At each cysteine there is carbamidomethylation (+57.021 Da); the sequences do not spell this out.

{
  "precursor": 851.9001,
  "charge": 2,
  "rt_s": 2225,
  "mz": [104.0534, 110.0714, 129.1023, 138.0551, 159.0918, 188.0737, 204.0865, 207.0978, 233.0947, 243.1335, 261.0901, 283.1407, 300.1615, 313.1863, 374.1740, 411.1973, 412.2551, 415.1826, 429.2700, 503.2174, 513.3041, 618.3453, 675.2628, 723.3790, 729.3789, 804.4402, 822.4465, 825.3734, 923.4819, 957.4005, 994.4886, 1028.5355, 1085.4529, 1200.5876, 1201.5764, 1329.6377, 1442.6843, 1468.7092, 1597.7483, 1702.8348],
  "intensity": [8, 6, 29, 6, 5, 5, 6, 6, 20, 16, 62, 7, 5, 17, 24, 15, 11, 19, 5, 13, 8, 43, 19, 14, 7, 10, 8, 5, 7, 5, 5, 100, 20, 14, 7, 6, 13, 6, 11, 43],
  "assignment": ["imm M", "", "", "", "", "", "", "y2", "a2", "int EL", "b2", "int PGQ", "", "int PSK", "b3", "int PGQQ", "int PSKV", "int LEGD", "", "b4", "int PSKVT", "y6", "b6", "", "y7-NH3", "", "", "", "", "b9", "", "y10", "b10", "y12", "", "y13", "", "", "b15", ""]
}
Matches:
1. MELEGDPGQQPSKVTS | 99%
Monoisotopic mass: 1701.7880 Da
Matched intensity: 71%
Backbone bonds with an ion: 8 of 15
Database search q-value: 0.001
Neutral mass: 1701.786 Da
Order taken from the database: M1-E2, G5-D6, P7-Q9, P11-V14

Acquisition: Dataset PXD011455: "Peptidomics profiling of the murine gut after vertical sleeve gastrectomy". The sample material stems from Mus musculus. Experimental condition: extract: 80% acetonitrile supernatant, HLB solid phase extraction, reduced and alkylated peptides. Protease: none. The data come from Q Exactive.